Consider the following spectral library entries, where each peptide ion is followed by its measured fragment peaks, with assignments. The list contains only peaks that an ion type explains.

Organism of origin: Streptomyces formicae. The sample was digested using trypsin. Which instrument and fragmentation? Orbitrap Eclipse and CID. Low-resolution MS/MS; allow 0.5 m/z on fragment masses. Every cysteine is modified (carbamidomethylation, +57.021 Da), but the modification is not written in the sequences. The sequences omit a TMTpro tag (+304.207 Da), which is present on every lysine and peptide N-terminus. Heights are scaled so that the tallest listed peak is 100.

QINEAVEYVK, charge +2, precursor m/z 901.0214
peak 433.31 39 = b1
peak 451.35 65 = y1
peak 713.49 54 = y3
peak 789.46 38 = b4
peak 842.53 50 = y4
peak 860.48 51 = b5
peak 959.59 52 = b6
peak 1088.60 70 = b7
peak 1251.63 56 = b8
peak 1255.76 45 = y8
peak 1350.74 100 = b9
peak 1368.77 61 = y9
Assignment confidence: near certain